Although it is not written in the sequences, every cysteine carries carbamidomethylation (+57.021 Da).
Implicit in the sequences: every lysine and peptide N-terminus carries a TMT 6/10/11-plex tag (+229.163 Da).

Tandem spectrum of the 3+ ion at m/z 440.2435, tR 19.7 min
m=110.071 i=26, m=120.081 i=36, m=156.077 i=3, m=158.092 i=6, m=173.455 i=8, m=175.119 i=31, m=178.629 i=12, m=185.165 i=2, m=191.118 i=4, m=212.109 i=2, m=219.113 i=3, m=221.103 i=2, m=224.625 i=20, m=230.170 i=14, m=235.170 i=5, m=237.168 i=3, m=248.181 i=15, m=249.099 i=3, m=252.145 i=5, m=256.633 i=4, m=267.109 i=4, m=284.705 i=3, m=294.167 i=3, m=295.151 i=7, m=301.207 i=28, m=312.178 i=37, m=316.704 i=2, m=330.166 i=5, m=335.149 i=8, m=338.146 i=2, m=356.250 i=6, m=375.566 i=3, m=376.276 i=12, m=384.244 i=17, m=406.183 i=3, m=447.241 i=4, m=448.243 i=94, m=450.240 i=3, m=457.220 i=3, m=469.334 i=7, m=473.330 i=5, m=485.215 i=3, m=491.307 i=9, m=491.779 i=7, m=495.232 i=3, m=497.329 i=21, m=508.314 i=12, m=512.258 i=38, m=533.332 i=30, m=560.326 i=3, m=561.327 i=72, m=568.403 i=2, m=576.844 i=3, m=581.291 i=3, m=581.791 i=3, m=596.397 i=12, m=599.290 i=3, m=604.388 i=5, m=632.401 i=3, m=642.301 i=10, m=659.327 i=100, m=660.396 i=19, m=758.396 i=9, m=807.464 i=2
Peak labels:
  175.119 y1
  312.178 y2
  512.258 y4
  256.633 y4++
  659.327 y5
  330.166 y5++
  758.396 y6
  301.207 b1
  448.243 b2
  561.327 b3
  660.396 b4
  807.464 b5
  158.092 y1-NH3
  294.167 y2-H2O
  295.151 y2-NH3
  212.109 y3-H2O++
  495.232 y4-NH3
  642.301 y5-NH3
  384.244 b2-CH4SO
  497.329 b3-CH4SO
  596.397 b4-CH4SO
  533.332 a3
  632.401 a4
  191.118 internal FA-CO
  219.113 internal FA
  249.099 internal EH-H2O
  267.109 internal EH
  338.146 internal AEH
  485.215 internal FAEH
  110.071 Imm-H
  120.081 Imm-F
  230.170 intact tag
Sequence: AM[+15.9949]LVFAEHR - 0.99
Elemental formula: C56[13C]4H96N15[15N]O15S | Matched intensity: 78% | Source protein: Lysosomal Pro-X carboxypeptidase (PRCP, P42785) | Taxon: Homo sapiens

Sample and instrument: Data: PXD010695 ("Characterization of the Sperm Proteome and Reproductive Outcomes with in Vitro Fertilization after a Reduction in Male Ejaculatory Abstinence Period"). Sample origin: Homo sapiens. Conditions of this sample: material: sperm from semen; clinical group: normal. The protease used was trypsin. Acquisition: HCD on Orbitrap Fusion.